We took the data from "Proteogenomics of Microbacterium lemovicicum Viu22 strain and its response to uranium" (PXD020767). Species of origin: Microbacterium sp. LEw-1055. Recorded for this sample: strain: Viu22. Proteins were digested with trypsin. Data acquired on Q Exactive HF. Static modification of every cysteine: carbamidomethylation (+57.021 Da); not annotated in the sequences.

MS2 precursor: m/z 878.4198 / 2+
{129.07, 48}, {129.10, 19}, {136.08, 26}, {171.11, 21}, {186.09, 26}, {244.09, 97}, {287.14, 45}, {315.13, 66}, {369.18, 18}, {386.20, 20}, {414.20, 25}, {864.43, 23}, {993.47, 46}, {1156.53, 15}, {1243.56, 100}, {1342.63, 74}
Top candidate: GADAVVSYEYNLAGNGR, 0.99
Mods: none | Precursor error: +1.5 ppm | Bond coverage: 8 of 16 | Observed mass: 1754.825 Da | Residues whose order the peaks leave open: G1-A2, Y10-R17
Annotation: 129.07 [b2], 136.08 [immonium Y], 171.11 [internal AV], 244.09 [b3], 287.14 [a4], 315.13 [b4], 386.20 [a5], 414.20 [b5], 864.43 [y8], 993.47 [y9], 1156.53 [y10], 1243.56 [y11], 1342.63 [y12]